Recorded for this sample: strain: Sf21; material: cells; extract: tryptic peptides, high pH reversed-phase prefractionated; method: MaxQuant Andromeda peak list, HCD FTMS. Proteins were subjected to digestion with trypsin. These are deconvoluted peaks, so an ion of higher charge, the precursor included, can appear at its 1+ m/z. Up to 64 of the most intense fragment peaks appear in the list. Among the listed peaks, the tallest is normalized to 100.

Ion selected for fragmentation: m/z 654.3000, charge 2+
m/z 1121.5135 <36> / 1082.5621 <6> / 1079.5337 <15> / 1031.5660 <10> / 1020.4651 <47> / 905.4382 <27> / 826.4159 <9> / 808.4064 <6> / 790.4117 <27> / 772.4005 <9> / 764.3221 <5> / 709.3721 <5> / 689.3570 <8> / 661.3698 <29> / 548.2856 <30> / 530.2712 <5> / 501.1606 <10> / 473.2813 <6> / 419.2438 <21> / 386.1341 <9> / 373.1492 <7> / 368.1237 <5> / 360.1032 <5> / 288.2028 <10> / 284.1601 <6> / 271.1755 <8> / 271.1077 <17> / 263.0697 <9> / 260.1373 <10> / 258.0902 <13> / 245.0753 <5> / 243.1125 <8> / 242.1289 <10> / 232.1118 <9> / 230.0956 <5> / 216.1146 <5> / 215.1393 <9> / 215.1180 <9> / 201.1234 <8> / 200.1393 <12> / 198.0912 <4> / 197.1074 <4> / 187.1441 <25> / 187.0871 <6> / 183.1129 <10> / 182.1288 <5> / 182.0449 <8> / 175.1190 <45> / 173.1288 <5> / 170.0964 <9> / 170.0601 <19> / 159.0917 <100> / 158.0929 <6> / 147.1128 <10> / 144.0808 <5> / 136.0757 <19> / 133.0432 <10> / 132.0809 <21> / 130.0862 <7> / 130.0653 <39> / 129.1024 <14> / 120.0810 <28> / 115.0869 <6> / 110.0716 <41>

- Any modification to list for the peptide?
  None.

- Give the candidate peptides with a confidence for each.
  {"WTDDEIEMLR": 0.99}

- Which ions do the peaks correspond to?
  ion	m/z
y1+	175.1190
y2+	288.2028
y3+	419.2438
y4+	548.2856
y5+	661.3698
y6+	790.4117
y7+	905.4382
y8+	1020.4651
y9+	1121.5135
y1-NH3+	158.0929
y2-NH3+	271.1755
y4-H2O+	530.2712
y6-H2O+	772.4005
a2+	260.1373
internal DE	245.0753
internal DDE	360.1032
immonium W	159.0917

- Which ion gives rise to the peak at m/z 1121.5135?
  m/z 1121.5135 corresponds to y9+, i.e. the last 9 residues (TDDEIEMLR), charge 1+.

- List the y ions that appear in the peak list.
  y1, y2, y3, y4, y5, y6, y7, y8 and y9.

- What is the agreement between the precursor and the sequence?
  The m/z calculates to 654.3005, so the error is -0.7 ppm.

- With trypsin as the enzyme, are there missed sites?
  Missed cleavages: none.